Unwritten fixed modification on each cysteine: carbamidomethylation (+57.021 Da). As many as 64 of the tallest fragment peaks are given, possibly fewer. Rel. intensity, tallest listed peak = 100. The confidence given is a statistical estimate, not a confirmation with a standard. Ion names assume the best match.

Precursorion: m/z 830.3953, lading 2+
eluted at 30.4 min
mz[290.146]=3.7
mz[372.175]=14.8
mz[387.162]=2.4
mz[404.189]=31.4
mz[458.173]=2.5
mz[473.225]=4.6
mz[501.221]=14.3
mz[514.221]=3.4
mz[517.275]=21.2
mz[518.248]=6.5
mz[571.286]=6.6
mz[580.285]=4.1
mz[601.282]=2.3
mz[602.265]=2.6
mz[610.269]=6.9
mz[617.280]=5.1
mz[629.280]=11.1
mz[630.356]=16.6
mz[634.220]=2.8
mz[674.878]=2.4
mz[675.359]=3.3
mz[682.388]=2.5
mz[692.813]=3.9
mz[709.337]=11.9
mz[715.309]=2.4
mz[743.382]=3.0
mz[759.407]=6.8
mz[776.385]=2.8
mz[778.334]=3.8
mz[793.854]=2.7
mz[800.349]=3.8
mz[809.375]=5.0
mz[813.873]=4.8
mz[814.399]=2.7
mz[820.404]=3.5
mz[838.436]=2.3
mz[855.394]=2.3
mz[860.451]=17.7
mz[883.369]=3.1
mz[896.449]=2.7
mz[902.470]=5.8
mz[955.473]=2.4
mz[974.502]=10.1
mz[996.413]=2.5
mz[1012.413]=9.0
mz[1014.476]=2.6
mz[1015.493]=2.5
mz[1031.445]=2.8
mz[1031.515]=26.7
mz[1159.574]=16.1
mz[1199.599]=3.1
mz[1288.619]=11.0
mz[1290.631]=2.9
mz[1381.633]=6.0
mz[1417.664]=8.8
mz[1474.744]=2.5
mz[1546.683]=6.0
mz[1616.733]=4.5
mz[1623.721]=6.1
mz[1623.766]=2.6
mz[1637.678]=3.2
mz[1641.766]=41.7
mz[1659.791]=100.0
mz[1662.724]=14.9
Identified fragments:
290.146: y2 +DR
404.189: y3 +N
517.275: y4 +I
630.356: y5 +L
759.407: y6 +E
860.451: y7 +T
974.502: y8 +N
1031.515: y9 +G
1159.574: y10 +Q
580.285: y10^2+
1288.619: y11 +E
1417.664: y12 +E
709.337: y12^2+
1546.683: y13 +E
372.175: b3 +LEE
501.221: b4 +E
629.280: b5 +Q
800.349: b7 +GN
387.162: y3-NH3
1014.476: y9-NH3
571.286: y10-H2O^2+
883.369: b8-H2O
1012.413: b9-H2O
473.225: a4
601.282: a5
1659.791: precursor
Sequence: LEEEQGNTELINDR (0.99)
Modifications: none
Monoisotopic mass: 1658.7748 Da
Source protein: Myosin-9 (Myh9, Q8VDD5)
Location: 1738-1751
Organism: Mus musculus
Measured neutral mass: 1658.776 Da
Cleavage: one end was not made by the enzyme

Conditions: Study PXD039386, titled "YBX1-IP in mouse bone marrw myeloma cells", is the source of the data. Organism: Mus musculus. Cell lysis, YBX1 immunoprecipitation, SDS-PAGE, in-gel reduction (DTT), alkylation (iodoacetamide) and trypsin digestion, peptide extraction with acetonitrile/formic acid; LC-MS/MS on Q Exactive HF. Recorded for this sample: material: bone marrow myeloma cells; treatment: immunoprecipitation with anti-YBX1 antibody; extract: YBX1 immunoprecipitate, in-gel trypsin digest. The protease used was trypsin. Which instrument and fragmentation? Q Exactive HF and CID.